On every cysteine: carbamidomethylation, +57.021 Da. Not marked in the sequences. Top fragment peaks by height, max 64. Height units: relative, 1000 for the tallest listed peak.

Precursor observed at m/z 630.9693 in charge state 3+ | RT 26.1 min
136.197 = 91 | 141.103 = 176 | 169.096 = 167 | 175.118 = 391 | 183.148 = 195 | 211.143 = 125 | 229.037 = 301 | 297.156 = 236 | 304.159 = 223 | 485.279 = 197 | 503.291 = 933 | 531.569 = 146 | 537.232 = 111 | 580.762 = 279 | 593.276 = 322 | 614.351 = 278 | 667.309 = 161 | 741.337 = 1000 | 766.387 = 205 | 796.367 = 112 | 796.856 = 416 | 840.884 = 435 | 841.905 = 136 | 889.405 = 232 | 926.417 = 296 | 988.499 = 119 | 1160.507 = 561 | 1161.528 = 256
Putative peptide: LPAQPSHPHCVNNTYR
Confidence in the match: very high
Molecular formula: C81H123N27O24S; Theoretical neutral mass: 1889.8955 Da; Matched intensity: 66%; Bonds covered: 8 of 15; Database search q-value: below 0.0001; Protein: Kelch-like protein 22 (KLHL22, Q53GT1); Protein positions: 13-28; Protein's organism: Homo sapiens; Measured neutral mass: 1889.886 Da; Order not shown by the fragments: A3-Q4, P5-H7, P8-H9, N12-Y15
Ion assignments: y1 at 175.118 | y5 at 667.309 | y6 at 766.387 | y7 at 926.417 | y9 at 1160.507 | y9(2+) at 580.762 | y12(2+) at 741.337 | y14(2+) at 840.884 | y15(2+) at 889.405 | y15(3+) at 593.276 | b2 at 211.143 | y13-H2O(2+) at 796.367 | y13-NH3(2+) at 796.856 | a2 at 183.148 | internal PA-CO at 141.103 | internal PA at 169.096 | internal PAQ at 297.156

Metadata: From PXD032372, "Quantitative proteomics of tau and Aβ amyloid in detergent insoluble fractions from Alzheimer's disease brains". The sample was taken from Homo sapiens. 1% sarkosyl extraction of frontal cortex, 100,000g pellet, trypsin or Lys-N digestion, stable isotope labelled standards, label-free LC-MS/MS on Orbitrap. Sample details: material: frontal cortex; clinical group: Alzheimer's disease. Cleaved with trypsin. Instrument: Orbitrap Eclipse, HCD.